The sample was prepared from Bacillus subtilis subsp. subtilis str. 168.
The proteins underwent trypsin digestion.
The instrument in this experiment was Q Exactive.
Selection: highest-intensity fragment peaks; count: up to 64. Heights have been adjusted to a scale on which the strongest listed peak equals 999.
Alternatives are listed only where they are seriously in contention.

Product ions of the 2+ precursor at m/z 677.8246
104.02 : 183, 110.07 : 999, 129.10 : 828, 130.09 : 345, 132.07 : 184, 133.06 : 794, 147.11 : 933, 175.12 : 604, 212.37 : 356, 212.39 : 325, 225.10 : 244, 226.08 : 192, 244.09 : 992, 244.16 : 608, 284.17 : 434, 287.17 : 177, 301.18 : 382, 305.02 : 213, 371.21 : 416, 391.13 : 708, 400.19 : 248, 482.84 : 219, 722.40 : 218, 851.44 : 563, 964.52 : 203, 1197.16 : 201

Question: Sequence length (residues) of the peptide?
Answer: Length: 11 residues.

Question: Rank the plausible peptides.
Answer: DQM(+15.99)IEHTISHK, 0.99

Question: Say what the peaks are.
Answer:
- imm. H, 110.07
- y1-H2O, 129.10
- y1-NH3, 130.09
- y1, 147.11
- int(SH), 225.10
- b2-H2O, 226.08
- b2, 244.09
- y2, 284.17
- y3, 371.21
- b3, 391.13
- y7, 851.44
- y8, 964.52

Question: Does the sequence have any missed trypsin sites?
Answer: Zero.

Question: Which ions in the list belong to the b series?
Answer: b2 and b3.

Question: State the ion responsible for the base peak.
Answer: m/z 110.07 represents imm. H, namely the immonium ion of histidine.

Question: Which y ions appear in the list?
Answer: y1, y2, y3, y7 and y8.